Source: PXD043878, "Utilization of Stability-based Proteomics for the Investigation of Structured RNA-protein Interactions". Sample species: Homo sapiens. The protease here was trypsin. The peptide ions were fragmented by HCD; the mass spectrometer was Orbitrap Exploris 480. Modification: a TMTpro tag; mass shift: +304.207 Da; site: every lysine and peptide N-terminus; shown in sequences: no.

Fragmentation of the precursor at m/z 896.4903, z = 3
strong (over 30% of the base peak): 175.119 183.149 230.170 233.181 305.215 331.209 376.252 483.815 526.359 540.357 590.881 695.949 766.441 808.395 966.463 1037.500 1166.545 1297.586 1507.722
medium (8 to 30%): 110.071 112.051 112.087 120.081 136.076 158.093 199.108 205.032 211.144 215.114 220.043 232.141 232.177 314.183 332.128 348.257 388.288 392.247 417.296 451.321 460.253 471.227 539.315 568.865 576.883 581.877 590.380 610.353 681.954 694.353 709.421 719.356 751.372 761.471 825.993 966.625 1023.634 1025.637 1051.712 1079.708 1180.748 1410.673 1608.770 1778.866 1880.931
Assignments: {"Imm-R-NH3": 112.087, "Imm-Y": 136.076, "y1-NH3": 158.093, "y1": 175.119, "internal PL-CO": 183.149, "internal TP": 199.108, "internal PL": 211.144, "y2-NH3": 215.114, "y2": 232.141, "cleaved tag": 305.215, "y3-NH3": 314.183, "y3": 331.209, "internal MEA": 332.128, "a1": 348.257, "b1": 376.252, "y4": 460.253, "internal PLME": 471.227, "b4++": 483.815, "b5++": 540.357, "b6-H2O++": 581.877, "b6++": 590.881, "y6": 694.353, "b8++": 695.949, "y7": 751.372, "b9++": 761.471, "y8": 808.395, "b10++": 825.993, "y10": 966.463, "b4": 966.625, "y11": 1037.500, "a5": 1051.712, "b5": 1079.708, "y12": 1166.545, "b6": 1180.748, "y13": 1297.586, "y14": 1410.673, "y15": 1507.722, "y16": 1608.770, "y18": 1778.866}
Potential peptides:
- AKTGLTPLMEAASGGYAEVGR | very strong, 99%
Modified residues: only the fixed ones; Formula: C105[13C]14H197N27[15N]4O36S; Theoretical neutral mass: 2686.4609 Da; Precursor error: -4.4 ppm; Share of listed intensity explained: 72%; Cleavages seen: 17 of 20; Measured neutral mass: 2686.449 Da